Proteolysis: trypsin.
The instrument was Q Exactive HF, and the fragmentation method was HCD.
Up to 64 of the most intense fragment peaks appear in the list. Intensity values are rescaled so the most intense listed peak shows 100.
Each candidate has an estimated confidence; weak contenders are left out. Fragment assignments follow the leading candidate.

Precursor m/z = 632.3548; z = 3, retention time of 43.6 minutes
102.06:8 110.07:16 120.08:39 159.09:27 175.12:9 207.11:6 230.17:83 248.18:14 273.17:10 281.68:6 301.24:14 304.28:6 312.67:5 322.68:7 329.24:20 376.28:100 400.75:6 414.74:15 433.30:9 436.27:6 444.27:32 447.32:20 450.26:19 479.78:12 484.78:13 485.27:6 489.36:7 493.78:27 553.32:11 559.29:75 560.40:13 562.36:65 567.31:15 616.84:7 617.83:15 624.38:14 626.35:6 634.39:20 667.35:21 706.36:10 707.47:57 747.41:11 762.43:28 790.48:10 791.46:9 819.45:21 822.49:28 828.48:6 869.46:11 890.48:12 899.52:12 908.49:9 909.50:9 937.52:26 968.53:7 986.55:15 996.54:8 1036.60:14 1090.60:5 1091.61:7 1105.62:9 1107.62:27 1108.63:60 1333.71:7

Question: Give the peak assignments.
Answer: [(376.28, "y1 +K[TMT6plex]"), (562.36, "y2 +W"), (281.68, "y2^2"), (762.43, "y4 +EA"), (909.50, "y5 +F"), (996.54, "y6 +S"), (626.35, "y9^2 +ALA"), (322.68, "b3^2 +[TMT6plex]-REE"), (828.48, "b5 +AL"), (414.74, "b5^2"), (899.52, "b6 +A"), (450.26, "b6^2"), (986.55, "b7 +S"), (493.78, "b7^2"), (567.31, "b8^2 +F"), (1333.71, "b10 +EA"), (667.35, "b10^2"), (273.17, "y2-NH3^2"), (617.83, "y9-NH3^2"), (968.53, "b7-H2O"), (484.78, "b7-H2O^2"), (485.27, "b7-NH3^2"), (102.06, "E immonium"), (120.08, "F immonium"), (159.09, "W immonium"), (230.17, "whole tag")]

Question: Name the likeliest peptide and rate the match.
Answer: [TMT6plex]-REEALASFEAWK[TMT6plex], 99%

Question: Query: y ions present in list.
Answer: y1, y2, y4, y5, y6 and y9.

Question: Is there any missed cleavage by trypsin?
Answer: 1, C-terminal to R1.